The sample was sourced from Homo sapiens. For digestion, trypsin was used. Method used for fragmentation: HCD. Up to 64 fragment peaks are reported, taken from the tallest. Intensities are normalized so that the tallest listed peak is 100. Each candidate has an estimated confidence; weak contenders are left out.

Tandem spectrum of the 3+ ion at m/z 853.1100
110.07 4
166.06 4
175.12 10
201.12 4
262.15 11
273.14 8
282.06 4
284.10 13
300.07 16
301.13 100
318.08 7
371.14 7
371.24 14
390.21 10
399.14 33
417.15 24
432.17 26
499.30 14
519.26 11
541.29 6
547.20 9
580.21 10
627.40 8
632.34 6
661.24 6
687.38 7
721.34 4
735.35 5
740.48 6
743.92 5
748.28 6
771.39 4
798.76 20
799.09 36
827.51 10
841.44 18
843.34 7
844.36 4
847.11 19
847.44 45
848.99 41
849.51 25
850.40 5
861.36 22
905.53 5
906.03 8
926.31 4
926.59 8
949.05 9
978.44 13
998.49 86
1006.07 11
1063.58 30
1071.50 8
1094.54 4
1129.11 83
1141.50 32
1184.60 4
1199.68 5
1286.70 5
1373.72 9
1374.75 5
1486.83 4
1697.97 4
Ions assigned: [(175.12, "y_1 +R"), (371.24, "y_3 +PV"), (499.30, "y_4 +Q"), (627.40, "y_5 +K"), (740.48, "y_6 +L"), (827.51, "y_7 +S"), (926.59, "y_8 +V"), (1199.68, "y_11 +GSE"), (687.38, "y_13^2+ +SS"), (1486.83, "y_14 +I"), (743.92, "y_14^2+"), (848.99, "y_16^2+ +PI"), (905.53, "y_17^2+ +L"), (949.05, "y_18^2+ +S"), (1006.07, "y_19^2+ +N"), (1063.58, "y_20^2+ +D"), (1129.11, "y_21^2+ +M"), (798.76, "y_22^3+ +H"), (301.13, "b_2 +YH"), (432.17, "b_3 +M"), (547.20, "b_4 +D"), (661.24, "b_5 +N"), (748.28, "b_6 +S"), (861.36, "b_7 +L"), (1071.50, "b_9 +PI"), (1184.60, "b_10 +I"), (273.14, "a_2"), (847.11, "precursor-H2O^3+"), (847.44, "precursor-NH3^3+"), (201.12, "internal SL"), (110.07, "imm H"), (799.09, "y_22^3+ isotope"), (906.03, "y_17^2+ isotope")]
Interpretation: YHMDNSLPIISSGSEVSLKQPVR [99%]
PTMs: none
Calculated mass: 2556.3006 Da
Bonds covered: 17 of 22
From protein: SHC-transforming protein 4 (SHC4, Q6S5L8)
Protein positions: 596-618
Stretches of unproven order: P8-I9, G13-E15, P21-V22